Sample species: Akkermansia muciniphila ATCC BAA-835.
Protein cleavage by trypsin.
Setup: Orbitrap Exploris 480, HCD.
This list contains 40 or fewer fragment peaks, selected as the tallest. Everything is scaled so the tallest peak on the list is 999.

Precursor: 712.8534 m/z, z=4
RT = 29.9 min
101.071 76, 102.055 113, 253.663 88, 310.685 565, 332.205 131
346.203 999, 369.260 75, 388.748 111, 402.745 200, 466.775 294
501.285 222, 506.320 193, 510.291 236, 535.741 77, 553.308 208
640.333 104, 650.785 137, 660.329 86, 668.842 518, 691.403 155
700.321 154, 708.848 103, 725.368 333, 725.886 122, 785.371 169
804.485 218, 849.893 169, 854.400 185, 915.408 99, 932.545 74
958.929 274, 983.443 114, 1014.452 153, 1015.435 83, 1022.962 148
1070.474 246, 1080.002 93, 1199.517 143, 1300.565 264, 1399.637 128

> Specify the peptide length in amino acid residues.
Residues: 25.

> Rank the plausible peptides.
RLVHNALQSMEGIVTESEEGDSRYK
Reliability: secure
Not ruled out: none in contention

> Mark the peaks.
553.308 (y4), 854.400 (y7), 983.443 (y8), 1070.474 (y9), 535.741 (y9²⁺), 1199.517 (y10), 1300.565 (y11), 650.785 (y11²⁺), 1399.637 (y12), 700.321 (y12²⁺), 785.371 (y14²⁺), 849.893 (y15²⁺), 915.408 (y16²⁺), 958.929 (y17²⁺), 1022.962 (y18²⁺), 369.260 (b3), 506.320 (b4), 253.663 (b4²⁺), 310.685 (b5²⁺), 691.403 (b6), 346.203 (b6²⁺), 804.485 (b7), 402.745 (b7²⁺), 932.545 (b8), 466.775 (b8²⁺), 510.291 (b9²⁺), 640.333 (b11²⁺), 668.842 (b12²⁺), 1014.452 (y18-NH3²⁺), 501.285 (b9-H2O²⁺), 660.329 (b12-NH3²⁺), 101.071 (Q immonium), 102.055 (E immonium)

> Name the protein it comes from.
KH domain-containing protein (CXT95_09190, A0A2N8HZ16), residues 118 to 142.

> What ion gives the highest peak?
Assignment for m/z 346.203: b6²⁺, i.e. the first 6 residues (RLVHNA), charge 2+.

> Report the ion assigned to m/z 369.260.
The identity of the m/z 369.260 peak is b3: the first 3 residues (RLV), charge 1+.